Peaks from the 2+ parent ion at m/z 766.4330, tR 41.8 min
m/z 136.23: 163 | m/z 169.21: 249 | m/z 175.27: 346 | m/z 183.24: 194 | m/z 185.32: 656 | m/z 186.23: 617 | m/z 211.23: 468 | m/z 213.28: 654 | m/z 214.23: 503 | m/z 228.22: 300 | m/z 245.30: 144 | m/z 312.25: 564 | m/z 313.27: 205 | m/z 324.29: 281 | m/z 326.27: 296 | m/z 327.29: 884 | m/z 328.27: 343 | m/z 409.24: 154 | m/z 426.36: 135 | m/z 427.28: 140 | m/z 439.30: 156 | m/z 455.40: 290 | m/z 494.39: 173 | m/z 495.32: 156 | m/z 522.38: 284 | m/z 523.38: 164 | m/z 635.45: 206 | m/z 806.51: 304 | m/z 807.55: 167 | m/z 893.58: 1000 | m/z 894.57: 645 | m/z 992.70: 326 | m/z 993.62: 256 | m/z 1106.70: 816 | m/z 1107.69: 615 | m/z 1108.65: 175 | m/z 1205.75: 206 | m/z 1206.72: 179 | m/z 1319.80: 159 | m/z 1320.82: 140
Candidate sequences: {"VLNVNVSGTFNVIR": "almost certain"}
Modified residues: none | Elemental formula: C68H114N20O20 | Error: -0.2 ppm | Cleavages seen: 7 of 13 | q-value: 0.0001 | Protein: 3-hydroxyacyl-CoA dehydrogenase type-2 (725274, A0A7M7G1R7) | Protein positions: 110-123
Explained peaks: 175.27 y_1, 806.51 y_7, 893.58 y_8, 992.70 y_9, 1106.70 y_10, 1205.75 y_11, 1319.80 y_12, 213.28 b_2, 327.29 b_3, 426.36 b_4, 409.24 b_4-NH3, 522.38 b_5-H2O, 185.32 a_2, 807.55 y_7 iso1, 894.57 y_8 iso1, 993.62 y_9 iso1, 1107.69 y_10 iso1, 1206.72 y_11 iso1, 1320.82 y_12 iso1

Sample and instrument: The sample was taken from Apis mellifera. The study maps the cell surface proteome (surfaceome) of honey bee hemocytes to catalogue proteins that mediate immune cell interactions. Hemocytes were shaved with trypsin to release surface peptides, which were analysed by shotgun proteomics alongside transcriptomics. Experimental condition: material: hemocytes; extract: cell-surface tryptic shaving peptides. Cleaved with trypsin. Acquired on Orbitrap Exploris 240 with HCD. Expect fragment mass errors of up to 0.5 m/z.